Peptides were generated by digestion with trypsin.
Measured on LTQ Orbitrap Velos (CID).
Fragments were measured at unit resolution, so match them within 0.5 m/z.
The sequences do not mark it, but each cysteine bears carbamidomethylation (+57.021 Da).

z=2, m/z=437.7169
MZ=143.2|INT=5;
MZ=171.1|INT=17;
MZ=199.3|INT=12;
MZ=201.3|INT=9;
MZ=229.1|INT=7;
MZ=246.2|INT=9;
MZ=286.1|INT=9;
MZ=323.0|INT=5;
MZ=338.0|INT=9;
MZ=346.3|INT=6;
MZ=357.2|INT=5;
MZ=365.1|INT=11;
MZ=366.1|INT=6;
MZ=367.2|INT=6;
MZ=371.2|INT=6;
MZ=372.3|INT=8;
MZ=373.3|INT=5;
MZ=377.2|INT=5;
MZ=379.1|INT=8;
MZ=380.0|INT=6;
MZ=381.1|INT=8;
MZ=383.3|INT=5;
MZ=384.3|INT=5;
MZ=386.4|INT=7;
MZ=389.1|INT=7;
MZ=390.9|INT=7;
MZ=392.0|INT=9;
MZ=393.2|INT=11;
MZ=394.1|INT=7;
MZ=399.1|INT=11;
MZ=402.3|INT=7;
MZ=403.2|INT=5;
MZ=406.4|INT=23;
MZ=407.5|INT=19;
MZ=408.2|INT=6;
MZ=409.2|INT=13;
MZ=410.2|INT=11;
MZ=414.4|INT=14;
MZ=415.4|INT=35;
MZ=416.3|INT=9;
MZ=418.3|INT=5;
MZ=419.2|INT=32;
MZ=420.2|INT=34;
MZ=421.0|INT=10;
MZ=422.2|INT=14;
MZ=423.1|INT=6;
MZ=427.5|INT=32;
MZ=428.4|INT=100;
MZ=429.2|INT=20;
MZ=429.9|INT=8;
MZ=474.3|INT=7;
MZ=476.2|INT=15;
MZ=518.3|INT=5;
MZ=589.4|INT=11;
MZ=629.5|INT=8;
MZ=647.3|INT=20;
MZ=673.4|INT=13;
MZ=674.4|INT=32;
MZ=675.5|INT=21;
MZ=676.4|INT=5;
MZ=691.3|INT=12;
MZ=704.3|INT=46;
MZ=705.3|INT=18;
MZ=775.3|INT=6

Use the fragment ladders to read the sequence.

Precursor m/z 437.7169, charge 2+, neutral mass 873.419 Da.

The y series goes from the C-terminus, and its starting value is water plus a proton (19.018):
y2 246.2: +227.2 = maybe A + R, or K/Q + V, or L/I + N; order not shown
y4 476.2: +230.0 = maybe D + D, or E + T, or M + V; order not shown
y5 589.4: +113.2 = L/I
y6 704.3: +114.9 = D
y7 775.3: +71.0 = A
How far from the last y ion to MH+? 99.1 = V

The b series goes from the N-terminus, and its starting value is a proton (1.007):
b2 171.1: +170.1 = maybe A + V, or G + L/I; order not shown
b3 286.1: +115.0 = D
b4 399.1: +113.0 = L/I

These steps get as far as VADL[gap 230.0][gap 227.2], leaving the gaps open. Leu and Ile weigh the same, so both are written L.

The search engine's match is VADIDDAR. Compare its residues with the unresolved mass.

230.0 = DD (calculated 230.054)
227.2 = AR (calculated 227.138)
Total: 873.419 Da calculated, 873.419 Da from the precursor.

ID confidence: 0.98
Identified fragments:
143.2	a2
171.1	b2
229.1	y2-NH3
246.2	y2
286.1	b3
371.2	a4
399.1	b4
428.4	precursor-H2O++
476.2	y4
589.4	y5
704.3	y6
705.3	y6 isotope
775.3	y7